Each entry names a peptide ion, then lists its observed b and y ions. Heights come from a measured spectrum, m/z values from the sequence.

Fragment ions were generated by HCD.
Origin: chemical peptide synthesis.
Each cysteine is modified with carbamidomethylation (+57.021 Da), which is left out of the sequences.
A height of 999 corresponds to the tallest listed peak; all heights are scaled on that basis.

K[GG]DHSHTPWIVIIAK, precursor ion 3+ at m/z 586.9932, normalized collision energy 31
147.113 = 919 = y1
218.150 = 440 = y2
331.234 = 280 = y3
358.172 = 130 = b2
360.165 = 330 = b5^2
410.688 = 310 = b6^2
444.318 = 330 = y4
470.305 = 999 = y8^2
543.386 = 310 = y5
552.255 = 300 = b8^2
608.797 = 400 = b9^2
656.471 = 609 = y6
658.331 = 490 = b10^2
701.404 = 150 = y12^2
719.322 = 290 = b5
820.370 = 450 = b6
842.550 = 350 = y7
939.603 = 639 = y8

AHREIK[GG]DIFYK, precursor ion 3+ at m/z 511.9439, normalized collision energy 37
147.113 = 999 = y1
209.103 = 430 = b2
247.627 = 110 = b4^2
310.176 = 989 = y2
365.204 = 150 = b3
425.238 = 110 = b6^2
457.245 = 370 = y3
482.752 = 639 = b7^2
494.247 = 360 = b4
539.294 = 150 = b8^2
570.329 = 240 = y4
607.331 = 400 = b5
612.828 = 60 = b9^2
663.364 = 150 = y9^2
685.356 = 270 = y5
849.469 = 100 = b6
964.496 = 539 = b7
1077.580 = 60 = b8
1224.648 = 70 = b9

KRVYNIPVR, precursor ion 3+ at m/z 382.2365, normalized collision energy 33
175.119 = 290 = y1
186.124 = 90 = y3^2
274.187 = 100 = y2
285.203 = 30 = b2
331.193 = 30 = b5^2
371.240 = 999 = y3
484.324 = 60 = y4
547.335 = 90 = b4
598.367 = 50 = y5
661.378 = 390 = b5

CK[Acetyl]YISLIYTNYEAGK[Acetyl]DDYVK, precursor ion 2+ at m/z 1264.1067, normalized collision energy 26
331.143 = 589 = b2
494.207 = 949 = b3
524.271 = 50 = y4
607.291 = 599 = b4
639.298 = 150 = y5
694.323 = 240 = b5
807.407 = 380 = b6
866.425 = 350 = y7
920.491 = 360 = b7
937.463 = 290 = y8
1066.505 = 180 = y9
1083.554 = 70 = b8
1229.568 = 220 = y10
1343.611 = 300 = y11
1444.659 = 480 = y12
1461.708 = 80 = b11
1607.722 = 999 = y13
1720.807 = 470 = y14
1833.891 = 70 = y15
1920.923 = 220 = y16

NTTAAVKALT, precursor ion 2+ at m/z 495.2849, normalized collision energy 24
120.066 = 310 = y1
216.098 = 999 = b2
233.150 = 70 = y2
304.187 = 10 = y3
317.146 = 80 = b3
337.216 = 10 = y7^2
387.740 = 70 = y8^2
388.183 = 60 = b4
432.282 = 210 = y4
435.756 = 40 = b9^2
438.263 = 60 = y9^2
459.220 = 70 = b5
531.350 = 180 = y5
558.288 = 50 = b6
602.387 = 330 = y6
673.424 = 380 = y7
686.383 = 10 = b7
757.420 = 150 = b8
774.472 = 509 = y8
870.504 = 120 = b9

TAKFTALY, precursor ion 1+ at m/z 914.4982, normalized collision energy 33
173.092 = 110 = b2
295.165 = 100 = y2
301.187 = 240 = b3
448.255 = 999 = b4
549.303 = 350 = b5
620.340 = 579 = b6
733.424 = 529 = b7
742.413 = 120 = y6

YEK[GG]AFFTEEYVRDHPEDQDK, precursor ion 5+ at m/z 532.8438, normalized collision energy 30
147.113 = 210 = y1
262.140 = 50 = y2
293.113 = 210 = b2
366.164 = 549 = y6^2
377.182 = 30 = b5^2
390.198 = 120 = y3
501.240 = 40 = b7^2
505.225 = 110 = y4
510.899 = 70 = y12^3
535.251 = 90 = b3
553.913 = 220 = y13^3
570.257 = 50 = y9^2
587.596 = 999 = y14^3
606.288 = 160 = b4
619.792 = 100 = y10^2
634.268 = 80 = y5
636.618 = 430 = y15^3
685.641 = 110 = y16^3
701.323 = 230 = y11^2
731.321 = 330 = y6
753.357 = 200 = b5
765.845 = 430 = y12^2
830.366 = 430 = y13^2
868.380 = 70 = y7
880.890 = 480 = y14^2
954.424 = 70 = y15^2

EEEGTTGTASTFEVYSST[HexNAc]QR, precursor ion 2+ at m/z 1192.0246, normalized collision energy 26
175.119 = 200 = y1
303.178 = 470 = y2
546.204 = 170 = b5
607.305 = 140 = y3
647.252 = 200 = b6
781.369 = 809 = y5
805.321 = 300 = b8
876.358 = 529 = b9
944.432 = 999 = y6
963.390 = 230 = b10
1043.500 = 549 = y7
1064.438 = 250 = b11
1172.543 = 260 = y8
1319.611 = 310 = y9
1340.549 = 200 = b13
1420.659 = 270 = y10
1439.617 = 250 = b14
1507.691 = 539 = y11

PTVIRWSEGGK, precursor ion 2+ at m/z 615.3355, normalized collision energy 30
147.113 = 559 = y1
199.108 = 390 = b2
204.134 = 240 = y2
261.156 = 659 = y3
298.176 = 190 = b3
390.198 = 130 = y4
411.260 = 20 = b4
466.751 = 30 = y8^2
477.230 = 130 = y5
485.261 = 100 = b8^2
513.772 = 70 = b9^2
516.285 = 250 = y9^2
542.283 = 30 = b10^2
566.809 = 480 = y10^2
567.361 = 140 = b5
663.310 = 180 = y6
753.441 = 100 = b6
819.411 = 320 = y7
840.473 = 120 = b7
932.495 = 490 = y8
969.515 = 999 = b8
1026.537 = 270 = b9
1031.563 = 669 = y9
1083.558 = 450 = b10
1132.611 = 529 = y10

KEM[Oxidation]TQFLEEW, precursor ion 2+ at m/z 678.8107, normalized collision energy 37
205.097 = 999 = y1
258.145 = 53 = b2
317.647 = 53 = b5^2
334.140 = 53 = y2
405.180 = 79 = b3
506.228 = 53 = b4
634.286 = 289 = b5
781.355 = 447 = b6
894.439 = 184 = b7
1023.482 = 105 = b8
1152.524 = 26 = b9